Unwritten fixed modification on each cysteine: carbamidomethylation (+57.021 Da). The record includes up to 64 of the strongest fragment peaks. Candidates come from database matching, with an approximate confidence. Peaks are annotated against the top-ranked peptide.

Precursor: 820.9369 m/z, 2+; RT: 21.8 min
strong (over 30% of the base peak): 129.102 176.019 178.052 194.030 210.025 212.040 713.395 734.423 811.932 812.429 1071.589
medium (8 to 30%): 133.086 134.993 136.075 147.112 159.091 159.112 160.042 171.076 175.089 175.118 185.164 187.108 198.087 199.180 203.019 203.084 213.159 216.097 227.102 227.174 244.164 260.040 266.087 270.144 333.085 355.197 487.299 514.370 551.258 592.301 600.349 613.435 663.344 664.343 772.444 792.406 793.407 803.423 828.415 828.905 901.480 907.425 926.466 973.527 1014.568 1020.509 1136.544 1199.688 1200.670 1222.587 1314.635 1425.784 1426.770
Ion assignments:
175.12	y1 +R
487.30	y4 +AQI
772.44	y6 +WV
901.48	y7 +E
1014.57	y8 +L
1071.59	y9 +G
1199.69	y10 +K
600.35	y10++
1425.78	y12 +PE
713.40	y12++
216.10	b2 +QS
198.09	b2-H2O
811.93	p-H2O++
812.43	p-NH3++
355.20	PEK internal
159.09	immonium W
Proposed peptides:
#1 QSPEKGLEWVAQIR, 99%
Molecular formula: C73H117N21O22 | Explained intensity: 29% | Observed mass: 1639.859 Da

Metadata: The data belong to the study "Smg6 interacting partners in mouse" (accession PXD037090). In terms of species, the sample is from Mus musculus. Experimental condition: material: testis lysate; treatment: control immunoprecipitation with rabbit IgG. The enzyme used for digestion was trypsin. Tandem mass spectra were obtained on LTQ Orbitrap Elite by means of HCD fragmentation.